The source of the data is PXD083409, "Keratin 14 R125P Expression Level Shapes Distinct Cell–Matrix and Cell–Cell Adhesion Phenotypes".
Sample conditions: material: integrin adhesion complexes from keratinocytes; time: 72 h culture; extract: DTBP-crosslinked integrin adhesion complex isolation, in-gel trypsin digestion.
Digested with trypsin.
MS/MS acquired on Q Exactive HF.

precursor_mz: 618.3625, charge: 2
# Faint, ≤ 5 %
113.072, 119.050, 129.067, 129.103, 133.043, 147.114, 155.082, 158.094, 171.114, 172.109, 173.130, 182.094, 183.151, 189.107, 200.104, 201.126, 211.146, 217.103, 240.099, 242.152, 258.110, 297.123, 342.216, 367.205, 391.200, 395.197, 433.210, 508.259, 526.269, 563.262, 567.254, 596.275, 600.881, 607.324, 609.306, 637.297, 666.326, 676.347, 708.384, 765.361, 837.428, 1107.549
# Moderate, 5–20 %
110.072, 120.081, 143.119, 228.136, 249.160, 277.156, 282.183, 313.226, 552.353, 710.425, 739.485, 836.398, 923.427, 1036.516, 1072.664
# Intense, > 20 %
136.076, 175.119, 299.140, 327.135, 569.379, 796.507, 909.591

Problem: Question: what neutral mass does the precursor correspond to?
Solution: The value is 1234.710 Da, the product of (m/z − 1.00728) and 2.

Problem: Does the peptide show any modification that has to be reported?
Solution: Modifications to report: none.

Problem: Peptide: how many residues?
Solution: The peptide has 11 residues.

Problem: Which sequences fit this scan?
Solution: YYLGGIPIAIR (confidence 0.99)

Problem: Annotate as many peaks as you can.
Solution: 136.076 Imm-Y | 299.140 a2 | 796.507 y8 | 909.591 y9 | 569.379 y5 | 327.135 b2 | 175.119 y1 | 739.485 y7 | 228.136 internal LGG | 249.160 internal YL-CO | 552.353 y5-NH3 | 277.156 internal YL | 143.119 internal LG-CO | 282.183 internal PIA | 1072.664 y10 | 183.151 internal IP-CO | 391.200 internal YLGG | 342.216 y3-NH3 | 211.146 internal IP | 158.094 y1-NH3 | 171.114 internal LG

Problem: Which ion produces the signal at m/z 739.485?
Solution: m/z 739.485: y7, the last 7 residues (GIPIAIR), charge 1+.

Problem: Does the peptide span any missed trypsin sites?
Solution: None were missed.